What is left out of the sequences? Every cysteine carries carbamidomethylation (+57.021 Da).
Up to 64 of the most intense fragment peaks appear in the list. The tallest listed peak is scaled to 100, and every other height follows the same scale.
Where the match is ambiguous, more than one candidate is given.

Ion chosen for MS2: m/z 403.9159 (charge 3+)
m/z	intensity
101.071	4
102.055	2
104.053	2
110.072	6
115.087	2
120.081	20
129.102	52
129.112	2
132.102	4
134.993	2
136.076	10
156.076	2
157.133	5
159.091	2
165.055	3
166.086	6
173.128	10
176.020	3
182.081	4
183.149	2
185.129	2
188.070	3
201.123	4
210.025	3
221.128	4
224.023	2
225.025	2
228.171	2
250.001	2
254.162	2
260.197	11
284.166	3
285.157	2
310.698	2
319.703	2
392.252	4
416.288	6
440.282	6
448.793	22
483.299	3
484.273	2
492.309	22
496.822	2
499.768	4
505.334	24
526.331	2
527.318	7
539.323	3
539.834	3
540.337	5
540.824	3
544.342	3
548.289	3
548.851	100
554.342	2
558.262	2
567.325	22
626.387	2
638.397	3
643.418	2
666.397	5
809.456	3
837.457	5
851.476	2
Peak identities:
567.325 → b5
260.197 → y2
527.318 → y5-NH3
416.288 → y4
157.133 → a2
666.397 → b6
101.071 → immonium Q
132.102 → y1
544.342 → y5
284.166 → b5²⁺
638.397 → a6
626.387 → y6-NH3
102.055 → immonium E
185.129 → b2
643.418 → y6
129.112 → immonium R
851.476 → b8
Suggested sequence: LARPEVQGVKL
Match probability: 0.99
Also possible: n/a
Modified residues: none
Elemental formula: C54H96N16O15
Calculated mass: 1208.7241 Da
Bond coverage: 7 of 10
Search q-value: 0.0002

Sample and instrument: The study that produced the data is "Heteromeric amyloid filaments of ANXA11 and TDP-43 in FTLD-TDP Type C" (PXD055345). Derived from Homo sapiens. The sample: material: prefrontal cortex, sarkosyl-insoluble filament extract; clinical group: FTLD-TDP type C; extract: sarkosyl-insoluble, chymotrypsin digest; fraction: 4. Protein cleavage by chymotrypsin. Precursors were fragmented using HCD; instrument: Q Exactive Plus.